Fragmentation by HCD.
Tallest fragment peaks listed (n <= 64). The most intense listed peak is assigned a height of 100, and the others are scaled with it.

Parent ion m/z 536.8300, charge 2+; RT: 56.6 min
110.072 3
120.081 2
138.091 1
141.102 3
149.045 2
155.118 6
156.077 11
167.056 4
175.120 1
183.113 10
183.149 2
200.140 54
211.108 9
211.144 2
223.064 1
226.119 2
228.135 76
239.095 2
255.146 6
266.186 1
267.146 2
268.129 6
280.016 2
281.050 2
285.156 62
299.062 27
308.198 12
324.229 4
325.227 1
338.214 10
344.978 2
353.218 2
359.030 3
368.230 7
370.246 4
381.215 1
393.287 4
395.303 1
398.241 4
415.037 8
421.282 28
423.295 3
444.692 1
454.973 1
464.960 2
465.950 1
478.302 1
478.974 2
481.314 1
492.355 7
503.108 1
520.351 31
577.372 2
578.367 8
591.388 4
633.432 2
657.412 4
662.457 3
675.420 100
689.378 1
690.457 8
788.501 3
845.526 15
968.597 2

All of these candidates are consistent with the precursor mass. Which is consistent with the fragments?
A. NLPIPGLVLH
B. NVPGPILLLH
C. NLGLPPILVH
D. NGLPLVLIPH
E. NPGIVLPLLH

Choice C (NLGLPPILVH). b and y ions with a match: 5 for A, 1 for B, 12 for C, 4 for D and 1 for E.

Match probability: 0.99
Explained peaks:
156.08  y1
255.15  y2
368.23  y3
481.31  y4
578.37  y5
675.42  y6
338.21  y6++
788.50  y7
845.53  y8
228.14  b2
285.16  b3
398.24  b4
211.11  b2-NH3
267.15  b3-H2O
268.13  b3-NH3
381.22  b4-NH3
200.14  a2
370.25  a4
183.15  internal-LP-CO
211.14  internal-LP
308.20  internal-LPP
324.23  internal-PIL
421.28  internal-LPPI
423.30  internal-PILV
520.35  internal-PPILV
110.07  imm. H